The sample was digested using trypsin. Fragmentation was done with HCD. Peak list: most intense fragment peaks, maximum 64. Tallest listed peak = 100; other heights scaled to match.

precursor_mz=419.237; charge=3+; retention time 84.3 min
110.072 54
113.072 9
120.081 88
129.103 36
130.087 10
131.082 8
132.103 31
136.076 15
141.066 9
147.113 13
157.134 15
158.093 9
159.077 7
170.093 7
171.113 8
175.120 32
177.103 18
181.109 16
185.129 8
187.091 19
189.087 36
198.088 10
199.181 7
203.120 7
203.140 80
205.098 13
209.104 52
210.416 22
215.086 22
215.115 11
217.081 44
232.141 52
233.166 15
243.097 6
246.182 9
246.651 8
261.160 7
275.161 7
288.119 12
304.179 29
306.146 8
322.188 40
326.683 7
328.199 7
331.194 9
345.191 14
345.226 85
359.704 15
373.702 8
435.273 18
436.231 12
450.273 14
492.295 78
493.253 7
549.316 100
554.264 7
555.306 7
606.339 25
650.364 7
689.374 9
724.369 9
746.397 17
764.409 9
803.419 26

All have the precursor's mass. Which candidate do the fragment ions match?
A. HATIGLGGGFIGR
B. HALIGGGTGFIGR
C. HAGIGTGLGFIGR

Option B: HALIGGGTGFIGR. b and y ions matched to peaks: 11 for A, 13 for B and 10 for C.

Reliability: very strong
Matched peaks:
- 175.120: y1
- 232.141: y2
- 345.226: y3
- 650.364: y6
- 209.104: b2
- 322.188: b3
- 435.273: b4
- 492.295: b5
- 246.651: b5^2
- 549.316: b6
- 275.161: b6^2
- 606.339: b7
- 764.409: b9
- 158.093: y1-17
- 215.115: y2-17
- 328.199: y3-17
- 803.419: y9-18
- 304.179: b3-18
- 689.374: b8-18
- 345.191: b8-18^2
- 746.397: b9-18
- 373.702: b9-18^2
- 181.109: a2
- 131.082: GT-28 internal
- 141.066: GT-18 internal
- 157.134: AL-28 internal
- 159.077: GT internal
- 171.113: IG internal
- 177.103: GF-28 internal
- 185.129: AL internal
- 205.098: GF internal
- 233.166: FI-28 internal
- 261.160: FI internal
- 306.146: TGF internal
- 110.072: H immonium
- 120.081: F immonium